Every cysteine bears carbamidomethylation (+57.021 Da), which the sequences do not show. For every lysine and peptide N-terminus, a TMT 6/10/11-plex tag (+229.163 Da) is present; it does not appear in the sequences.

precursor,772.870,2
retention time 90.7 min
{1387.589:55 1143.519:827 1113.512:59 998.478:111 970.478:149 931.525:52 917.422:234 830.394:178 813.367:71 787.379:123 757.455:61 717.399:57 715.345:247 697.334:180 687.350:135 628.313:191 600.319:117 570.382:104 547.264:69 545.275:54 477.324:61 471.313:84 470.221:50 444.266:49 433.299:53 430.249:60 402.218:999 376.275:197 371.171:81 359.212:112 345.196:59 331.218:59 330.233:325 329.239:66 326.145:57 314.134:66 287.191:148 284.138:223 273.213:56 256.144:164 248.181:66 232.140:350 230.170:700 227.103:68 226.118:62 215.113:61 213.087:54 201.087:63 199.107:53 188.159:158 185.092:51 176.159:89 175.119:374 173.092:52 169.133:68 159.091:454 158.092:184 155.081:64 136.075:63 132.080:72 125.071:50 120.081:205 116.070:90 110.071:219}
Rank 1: GDPESPWWEGR (near certain, 99%)
PTMs: only the fixed ones; Cleavages seen: 7 of 10; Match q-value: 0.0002; From protein: Guanine nucleotide exchange factor VAV2 (VAV2, P52735); Residues: 622-632; Protein's organism: Homo sapiens; Measured neutral mass: 1543.725 Da; Residues whose order the peaks leave open: P3-E4, P6-W7, W8-E9
Interpreted peaks:
m/z 158.092: y1-NH3
m/z 159.091: W immonium
m/z 175.119: y1
m/z 185.092: SP internal
m/z 199.107: PE-CO internal
m/z 213.087: DP internal
m/z 215.113: y2-NH3
m/z 227.103: PE internal
m/z 230.170: tag ion
m/z 232.140: y2
m/z 256.144: PW-CO internal
m/z 284.138: PW internal
m/z 287.191: b1
m/z 314.134: PES internal
m/z 371.171: SPW internal
m/z 402.218: b2
m/z 470.221: PWW internal
m/z 547.264: y4
m/z 600.319: a4
m/z 628.313: b4
m/z 687.350: a5
m/z 697.334: b5-H2O
m/z 715.345: b5
m/z 813.367: y6-NH3
m/z 830.394: y6
m/z 917.422: y7
m/z 970.478: a7
m/z 998.478: b7
m/z 1143.519: y9

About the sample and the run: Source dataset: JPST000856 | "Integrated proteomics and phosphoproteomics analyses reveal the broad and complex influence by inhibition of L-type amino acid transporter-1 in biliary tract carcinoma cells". The biological material was derived from Homo sapiens. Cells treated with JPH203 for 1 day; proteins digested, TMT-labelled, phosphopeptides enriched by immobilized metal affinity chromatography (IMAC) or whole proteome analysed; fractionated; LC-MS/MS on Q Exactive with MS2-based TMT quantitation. Sample conditions: strain: KKU-100; material: biliary tract cancer cells; extract: whole proteome. Proteins were subjected to digestion with trypsin. The instrument in this experiment was Q Exactive.